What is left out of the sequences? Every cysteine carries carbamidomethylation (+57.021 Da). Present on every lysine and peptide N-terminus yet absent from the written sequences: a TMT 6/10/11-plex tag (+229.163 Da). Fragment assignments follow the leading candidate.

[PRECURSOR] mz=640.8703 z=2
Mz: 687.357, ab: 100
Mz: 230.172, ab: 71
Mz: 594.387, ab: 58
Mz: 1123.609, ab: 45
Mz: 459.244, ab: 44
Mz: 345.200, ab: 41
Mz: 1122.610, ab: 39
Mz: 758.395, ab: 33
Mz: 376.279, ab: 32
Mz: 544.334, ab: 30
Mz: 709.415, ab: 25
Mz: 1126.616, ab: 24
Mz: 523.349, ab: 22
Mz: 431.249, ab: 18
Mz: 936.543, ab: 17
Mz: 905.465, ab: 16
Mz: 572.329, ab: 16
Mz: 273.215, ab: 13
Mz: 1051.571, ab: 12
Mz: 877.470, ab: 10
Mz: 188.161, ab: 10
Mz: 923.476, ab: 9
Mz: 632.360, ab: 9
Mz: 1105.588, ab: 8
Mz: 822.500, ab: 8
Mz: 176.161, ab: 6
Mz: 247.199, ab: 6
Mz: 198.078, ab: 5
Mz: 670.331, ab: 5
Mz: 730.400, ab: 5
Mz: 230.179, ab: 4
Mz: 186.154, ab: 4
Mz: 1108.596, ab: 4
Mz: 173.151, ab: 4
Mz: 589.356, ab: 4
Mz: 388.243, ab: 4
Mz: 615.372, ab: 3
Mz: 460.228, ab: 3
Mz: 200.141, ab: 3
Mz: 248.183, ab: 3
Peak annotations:
| m/z | ion |
|---|---|
| 376.28 | y1+ +K |
| 523.35 | y2+ +F |
| 594.39 | y3+ +A |
| 709.42 | y4+ +D |
| 822.50 | y5+ +I |
| 936.54 | y6+ +N |
| 345.20 | b1+ +D |
| 459.24 | b2+ +N |
| 572.33 | b3+ +I |
| 687.36 | b4+ +D |
| 758.40 | b5+ +A |
| 905.47 | b6+ +F |
| 670.33 | b4-NH3+ |
| 431.25 | a2+ |
| 544.33 | a3+ |
| 730.40 | a5+ |
| 877.47 | a6+ |
| 632.36 | parent-NH3++ |
| 230.17 | tag ion |
Peptide candidates:
* DNIDAFK, 99%
Molecular formula: C52[13C]8H95N11[15N]2O17
Mass error: +6.4 ppm
Intensity explained: 72%
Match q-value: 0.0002
Protein match: Dinitrogenase iron-molybdenum cofactor biosynthesis protein (Dhaf_1982, B8FRA7)
Protein positions: 96-102
Taxon: Desulfitobacterium hafniense
Measured neutral mass: 1279.726 Da

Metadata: Sample organism: Desulfitobacterium hafniense DCB-2. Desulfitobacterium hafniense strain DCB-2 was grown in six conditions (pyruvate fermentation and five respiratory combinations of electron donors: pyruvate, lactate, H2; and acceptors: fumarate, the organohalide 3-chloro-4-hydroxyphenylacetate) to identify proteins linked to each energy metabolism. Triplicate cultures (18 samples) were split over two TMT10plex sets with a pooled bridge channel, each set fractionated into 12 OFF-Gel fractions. Sample conditions: strain: DCB-2; material: cells; extract: OFF-Gel peptide fraction; fraction: 01. Peptides were generated by digestion with trypsin. Fragment spectra were generated by HCD and measured on Orbitrap Fusion Lumos.